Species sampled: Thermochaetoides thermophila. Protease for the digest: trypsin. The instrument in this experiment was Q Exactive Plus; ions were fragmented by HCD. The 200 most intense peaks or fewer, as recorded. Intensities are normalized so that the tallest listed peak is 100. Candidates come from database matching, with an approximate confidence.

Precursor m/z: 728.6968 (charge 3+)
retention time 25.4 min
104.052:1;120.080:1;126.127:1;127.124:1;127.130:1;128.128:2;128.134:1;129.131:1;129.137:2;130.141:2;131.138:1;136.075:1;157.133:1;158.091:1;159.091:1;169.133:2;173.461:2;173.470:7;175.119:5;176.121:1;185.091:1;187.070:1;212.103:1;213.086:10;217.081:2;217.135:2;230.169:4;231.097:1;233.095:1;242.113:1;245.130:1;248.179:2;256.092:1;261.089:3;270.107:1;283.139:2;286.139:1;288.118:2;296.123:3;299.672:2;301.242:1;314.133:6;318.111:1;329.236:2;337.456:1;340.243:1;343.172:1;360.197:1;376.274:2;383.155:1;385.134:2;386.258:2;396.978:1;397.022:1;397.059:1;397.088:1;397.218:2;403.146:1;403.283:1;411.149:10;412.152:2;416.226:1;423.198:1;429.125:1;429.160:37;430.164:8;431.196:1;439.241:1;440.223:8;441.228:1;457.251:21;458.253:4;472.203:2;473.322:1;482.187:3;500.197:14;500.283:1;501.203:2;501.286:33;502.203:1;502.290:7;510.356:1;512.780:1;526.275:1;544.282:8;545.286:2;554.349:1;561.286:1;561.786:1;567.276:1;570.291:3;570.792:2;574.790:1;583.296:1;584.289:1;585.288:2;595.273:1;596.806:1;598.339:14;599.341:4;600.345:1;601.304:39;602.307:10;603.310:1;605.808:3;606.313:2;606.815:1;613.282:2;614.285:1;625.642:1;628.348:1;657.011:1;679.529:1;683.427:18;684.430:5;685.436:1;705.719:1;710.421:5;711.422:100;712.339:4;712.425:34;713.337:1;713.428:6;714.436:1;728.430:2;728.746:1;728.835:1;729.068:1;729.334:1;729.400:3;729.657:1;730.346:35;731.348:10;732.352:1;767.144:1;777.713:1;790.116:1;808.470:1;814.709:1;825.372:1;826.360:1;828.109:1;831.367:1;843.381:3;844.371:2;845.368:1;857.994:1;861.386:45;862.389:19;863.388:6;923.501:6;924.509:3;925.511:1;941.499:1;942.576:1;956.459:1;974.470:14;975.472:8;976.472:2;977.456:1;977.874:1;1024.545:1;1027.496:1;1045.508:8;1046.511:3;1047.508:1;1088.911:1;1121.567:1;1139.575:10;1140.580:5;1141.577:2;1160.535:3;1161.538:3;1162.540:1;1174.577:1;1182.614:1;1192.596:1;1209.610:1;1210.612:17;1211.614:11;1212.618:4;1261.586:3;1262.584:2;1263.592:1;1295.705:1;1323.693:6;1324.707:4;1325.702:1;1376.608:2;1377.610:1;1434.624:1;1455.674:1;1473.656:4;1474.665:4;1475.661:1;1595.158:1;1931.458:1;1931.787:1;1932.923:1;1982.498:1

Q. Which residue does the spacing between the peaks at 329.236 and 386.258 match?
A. Between the peaks lies a gap of 57.022, matching glycine (G), for which the residue mass is 57.021.

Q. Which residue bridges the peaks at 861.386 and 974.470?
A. The residue mass of leucine or isoleucine (L/I) is 113.084, which matches the gap of 113.084.

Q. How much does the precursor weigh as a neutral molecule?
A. By the relation M = (m/z − 1.00728) × 3, M is 2183.069 Da.

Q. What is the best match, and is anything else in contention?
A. [+229.1629]-VGDPLPDTDALMEGSPGQR [secure, 99%]

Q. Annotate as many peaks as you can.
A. 175.119 y1, 360.197 y3, 457.251 y4, 544.282 y5, 601.304 y6, 730.346 y7, 861.386 y8, 431.196 y8++, 974.470 y9, 1045.508 y10, 1160.535 y11, 1261.586 y12, 1376.608 y13, 1473.656 y14, 329.236 b1, 386.258 b2, 501.286 b3, 598.339 b4, 711.422 b5, 808.470 b6, 923.501 b7, 1024.545 b8, 1139.575 b9, 1210.612 b10, 1323.693 b11, 158.091 y1-NH3, 343.172 y3-NH3, 439.241 y4-H2O, 440.223 y4-NH3, 526.275 y5-H2O, 583.296 y6-H2O, 712.339 y7-H2O, 843.381 y8-H2O, 956.459 y9-H2O, 1027.496 y10-H2O, 1121.567 b9-H2O, 1192.596 b10-H2O, 301.242 a1, 683.427 a5, 1182.614 a10, 1295.705 a11, 185.091 int(SP), 187.070 int(DA), 213.086 int(DP), 217.081 int(DT), 217.135 int(LM-CO), 233.095 int(ME-CO), 242.113 int(GSP), 245.130 int(LM), 261.089 int(ME), 270.107 int(GDP), 283.139 int(PGQ), 288.118 int(TDA), 296.123 int(PDT-H2O), 314.133 int(PDT), 318.111 int(MEG), 403.146 int(DTDA), 429.160 int(PDTD), 500.197 int(PDTDA), 613.282 int(PDTDAL), 104.052 M immonium, 230.169 intact tag, 126.127 reporter ion, 127.124 reporter ion, 127.130 reporter ion, 128.128 reporter ion, 128.134 reporter ion, 129.131 reporter ion, 129.137 reporter ion, 130.141 reporter ion, 131.138 reporter ion, 176.121 y1 M+1, 430.164 int(PDTD) M+1, 441.228 y4-NH3 M+1, 458.253 y4 M+1, 501.203 int(PDTDA) M+1, 502.203 int(PDTDA) M+2, 502.290 b3 M+1, 545.286 y5 M+1, 599.341 b4 M+1, 600.345 b4 M+2, 602.307 y6 M+1, 603.310 y6 M+2, 614.285 int(PDTDAL) M+1, 684.430 a5 M+1, 685.436 a5 M+2, 712.425 b5 M+1, 713.337 y7-H2O M+1, 713.428 b5 M+2, 714.436 b5 M+3, 731.348 y7 M+1, 732.352 y7 M+2, 862.389 y8 M+1, 863.388 y8 M+2, 924.509 b7 M+1, 925.511 b7 M+2, 975.472 y9 M+1, 976.472 y9 M+2, 1046.511 y10 M+1, 1047.508 y10 M+2, 1140.580 b9 M+1, 1141.577 b9 M+2, 1161.538 y11 M+1, 1162.540 y11 M+2, 1211.614 b10 M+1, 1212.618 b10 M+2, 1262.584 y12 M+1, 1263.592 y12 M+2, 1324.707 b11 M+1, 1325.702 b11 M+2, 1377.610 y13 M+1, 1474.665 y14 M+1, 1475.661 y14 M+2

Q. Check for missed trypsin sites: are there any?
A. None were missed.

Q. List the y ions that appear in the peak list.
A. y1, y3, y4, y5, y6, y7, y8, y9, y10, y11, y12, y13 and y14.

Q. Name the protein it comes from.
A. Redoxin domain-containing protein (CTHT_0017520, G0S2K2, Chaetomium thermophilum), residues 44 to 62.

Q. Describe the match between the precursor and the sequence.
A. m/z (calc) = 728.6983; error = -2.1 ppm.